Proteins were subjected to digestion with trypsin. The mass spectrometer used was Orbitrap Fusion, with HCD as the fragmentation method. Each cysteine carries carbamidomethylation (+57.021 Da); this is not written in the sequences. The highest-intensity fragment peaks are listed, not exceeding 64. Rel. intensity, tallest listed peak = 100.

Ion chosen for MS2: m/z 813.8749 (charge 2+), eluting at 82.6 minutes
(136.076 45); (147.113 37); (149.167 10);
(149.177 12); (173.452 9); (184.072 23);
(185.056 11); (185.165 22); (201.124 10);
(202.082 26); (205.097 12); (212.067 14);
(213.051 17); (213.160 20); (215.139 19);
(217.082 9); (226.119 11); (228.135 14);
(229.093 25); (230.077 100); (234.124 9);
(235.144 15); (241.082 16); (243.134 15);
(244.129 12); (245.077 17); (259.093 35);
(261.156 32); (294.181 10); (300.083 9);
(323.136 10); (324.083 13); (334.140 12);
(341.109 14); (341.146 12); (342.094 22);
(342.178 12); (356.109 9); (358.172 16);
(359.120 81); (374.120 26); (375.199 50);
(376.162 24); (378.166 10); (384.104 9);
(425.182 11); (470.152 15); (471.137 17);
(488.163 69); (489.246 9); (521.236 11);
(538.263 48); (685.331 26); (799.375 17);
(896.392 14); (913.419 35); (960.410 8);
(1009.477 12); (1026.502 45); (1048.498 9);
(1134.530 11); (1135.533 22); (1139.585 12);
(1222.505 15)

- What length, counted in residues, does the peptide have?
  A total of 13 residues.

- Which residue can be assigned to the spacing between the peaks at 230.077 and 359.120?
  A difference of 129.043 is observed; it matches glutamate (E), residue mass 129.043.

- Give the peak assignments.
  147.113 is y1 +K | 261.156 is y2 +N | 375.199 is y3 +N | 538.263 is y4 +Y | 685.331 is y5 +F | 799.375 is y6 +N | 913.419 is y7 +N | 1026.502 is y8 +L | 1139.585 is y9 +I | 230.077 is b2 +ND | 359.120 is b3 +E | 488.163 is b4 +E | 244.129 is y2-NH3 | 358.172 is y3-NH3 | 521.236 is y4-NH3 | 896.392 is y7-NH3 | 1009.477 is y8-NH3 | 212.067 is b2-H2O | 213.051 is b2-NH3 | 341.109 is b3-H2O | 342.094 is b3-NH3 | 470.152 is b4-H2O | 471.137 is b4-NH3 | 202.082 is a2 | 215.139 is EI-CO internal | 217.082 is DE-CO internal | 228.135 is LN internal | 229.093 is NN internal | 241.082 is EE-H2O internal | 243.134 is EI internal | 245.077 is DE internal | 259.093 is EE internal | 342.178 is LNN internal | 356.109 is DEE-H2O internal | 374.120 is DEE internal | 376.162 is NNF internal | 425.182 is NFY internal | 489.246 is LNNF internal | 136.076 is imm Y

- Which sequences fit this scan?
  NDEEILNNFYNNK (confidence 99%)

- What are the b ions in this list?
  b2, b3 and b4.

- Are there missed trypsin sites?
  Zero missed sites.

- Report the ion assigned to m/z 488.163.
  The annotation at m/z 488.163 is b4, which stands for the first 4 residues (NDEE), charge 1+.

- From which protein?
  Uncharacterized protein (HMPREF0397_1129, D5RD44), residues 204 to 216.